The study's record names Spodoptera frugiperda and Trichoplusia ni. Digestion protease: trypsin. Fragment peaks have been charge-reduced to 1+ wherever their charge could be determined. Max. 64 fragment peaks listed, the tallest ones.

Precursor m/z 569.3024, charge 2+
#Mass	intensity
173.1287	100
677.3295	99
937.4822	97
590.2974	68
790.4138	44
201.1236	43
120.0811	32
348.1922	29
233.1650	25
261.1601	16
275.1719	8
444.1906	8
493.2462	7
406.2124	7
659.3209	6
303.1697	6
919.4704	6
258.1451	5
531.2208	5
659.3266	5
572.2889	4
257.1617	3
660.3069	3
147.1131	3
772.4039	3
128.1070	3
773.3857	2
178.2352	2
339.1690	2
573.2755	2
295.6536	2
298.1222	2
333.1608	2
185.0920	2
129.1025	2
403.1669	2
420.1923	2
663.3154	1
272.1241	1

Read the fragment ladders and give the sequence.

Precursor record: m/z 569.3024 | charge 2+ | neutral mass 1136.590 Da.

y series from the C-terminal end, starting value H2O + H+ (19.018):
y1 147.1131: +128.0953 = K
y2 275.1719: +128.0588 = Q
y3 406.2124: +131.0405 = M
y4 493.2462: +87.0338 = S
y5 590.2974: +97.0512 = P
y6 677.3295: +87.0321 = S
y7 790.4138: +113.0843 = L/I
y8 937.4822: +147.0684 = F
Step from the last y ion to MH+: 200.12 = a gap consistent with L/I + S, or T + V

We read the b series from the N-terminus, starting from a proton (1.007):
b2 201.1236: +200.1163 = a gap consistent with L/I + S, or T + V
b3 348.1922: +147.0686 = F

Combined: [200.1163]FLSPSMQK. These steps give only the mass of each gap. L is written for L/I.

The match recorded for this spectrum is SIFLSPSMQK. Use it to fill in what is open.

200.1163 = SI (calculated 200.116)
Its calculated mass is 1136.590 Da, and the precursor gives 1136.590.

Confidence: high
Marked peaks:
147.1131 → y(1)
275.1719 → y(2)
406.2124 → y(3)
493.2462 → y(4)
590.2974 → y(5)
295.6536 → y(5)^2
677.3295 → y(6)
339.1690 → y(6)^2
790.4138 → y(7)
937.4822 → y(8)
201.1236 → b(2)
348.1922 → b(3)
129.1025 → y(1)-H2O
257.1617 → y(2)-H2O
258.1451 → y(2)-NH3
572.2889 → y(5)-H2O
573.2755 → y(5)-NH3
659.3209 → y(6)-H2O
660.3069 → y(6)-NH3
772.4039 → y(7)-H2O
773.3857 → y(7)-NH3
919.4704 → y(8)-H2O
173.1287 → a(2)
185.0920 → internal-SP
233.1650 → internal-IF-CO
261.1601 → internal-IF
272.1241 → internal-SPS
403.1669 → internal-SPSM
444.1906 → internal-PSMQ
120.0811 → Imm-F